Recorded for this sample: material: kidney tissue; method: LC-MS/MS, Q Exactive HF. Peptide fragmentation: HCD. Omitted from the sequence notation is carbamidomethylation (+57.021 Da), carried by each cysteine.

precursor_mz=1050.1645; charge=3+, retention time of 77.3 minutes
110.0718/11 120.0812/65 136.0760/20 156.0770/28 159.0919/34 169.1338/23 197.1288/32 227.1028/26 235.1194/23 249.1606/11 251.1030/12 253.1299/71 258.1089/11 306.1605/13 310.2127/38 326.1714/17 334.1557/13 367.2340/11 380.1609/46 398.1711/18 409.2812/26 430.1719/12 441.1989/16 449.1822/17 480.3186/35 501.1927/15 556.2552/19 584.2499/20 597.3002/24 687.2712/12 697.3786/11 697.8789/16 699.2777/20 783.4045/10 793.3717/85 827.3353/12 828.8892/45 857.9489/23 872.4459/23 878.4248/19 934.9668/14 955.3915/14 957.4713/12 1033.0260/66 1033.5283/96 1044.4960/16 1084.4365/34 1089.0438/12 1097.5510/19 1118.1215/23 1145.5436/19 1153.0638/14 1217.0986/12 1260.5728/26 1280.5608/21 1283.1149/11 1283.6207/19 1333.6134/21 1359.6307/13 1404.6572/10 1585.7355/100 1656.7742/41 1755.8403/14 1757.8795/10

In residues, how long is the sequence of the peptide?
Its length is 28 residues.

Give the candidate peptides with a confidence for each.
{"YSFWDQQEPVIVAPEVDTSSSSVSKEPH": 0.99}

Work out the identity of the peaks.
y15 = 1585.7355, y20^2+ isotope = 1033.5283, y15^2+ = 793.3717, y2 = 253.1299, y20^2+ = 1033.0260, imm F = 120.0812, b3-H2O = 380.1609, y16^2+ = 828.8892, y16 = 1656.7742, internal PVI = 310.2127, internal PVIVA = 480.3186, imm W = 159.0919, b8 = 1084.4365, internal PV = 197.1288, y1 = 156.0770, internal PVIV = 409.2812, y12 = 1260.5728, internal EP = 227.1028, y5 = 597.3002, internal PV-CO = 169.1338, y2-H2O = 235.1194, b10 = 1280.5608, b5 = 699.2777, imm Y = 136.0760, b4 = 584.2499, y11 = 1145.5436, a4 = 556.2552, y17^2+ = 878.4248, y21^2+ = 1097.5510, y24^2+ isotope = 1283.6207, b3 = 398.1711, internal FWD = 449.1822, internal EPV = 326.1714, y10 = 1044.4960, internal PEVD = 441.1989, internal DQQE = 501.1927, y22-NH3^2+ = 1153.0638, y17 = 1755.8403, y18^2+ = 934.9668, b7 = 955.3915, internal FW = 334.1557, y13 = 1359.6307, internal FW-CO = 306.1605, y9 = 957.4713, internal WDQ = 430.1719, b2 = 251.1030, y21-NH3^2+ = 1089.0438, y23-NH3^2+ = 1217.0986, b6 = 827.3353, imm H = 110.0718, y24^2+ = 1283.1149, internal QE = 258.1089, y7 = 783.4045